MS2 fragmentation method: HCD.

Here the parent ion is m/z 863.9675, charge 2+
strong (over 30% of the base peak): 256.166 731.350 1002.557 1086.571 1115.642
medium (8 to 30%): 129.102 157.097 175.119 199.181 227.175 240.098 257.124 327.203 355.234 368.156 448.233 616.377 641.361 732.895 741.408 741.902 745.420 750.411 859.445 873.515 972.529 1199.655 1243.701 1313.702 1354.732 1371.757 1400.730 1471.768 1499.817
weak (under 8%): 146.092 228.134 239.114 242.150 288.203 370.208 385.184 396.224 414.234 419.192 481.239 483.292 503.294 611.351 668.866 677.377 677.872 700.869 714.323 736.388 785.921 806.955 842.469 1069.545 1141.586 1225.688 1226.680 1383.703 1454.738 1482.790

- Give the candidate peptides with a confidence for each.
  1) [+43.0058]-LVASNLNLKPGEC[+57.0215]LR [0.99]

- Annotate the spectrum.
  m/z 129.102: a1
m/z 157.097: b1
m/z 175.119: y1
m/z 228.134: int. NL
m/z 256.166: b2
m/z 288.203: y2
m/z 327.203: b3
m/z 396.224: b4-H2O
m/z 414.234: b4
m/z 448.233: y3
m/z 641.361: b6
m/z 700.869: y12^2+
m/z 714.323: y6-NH3
m/z 731.350: y6
m/z 736.388: y13^2+
m/z 785.921: y14^2+
m/z 859.445: y7
m/z 972.529: y8
m/z 1069.545: y9-NH3
m/z 1086.571: y9
m/z 1199.655: y10
m/z 1313.702: y11
m/z 1383.703: y12-NH3
m/z 1400.730: y12
m/z 1454.738: y13-NH3
m/z 1471.768: y13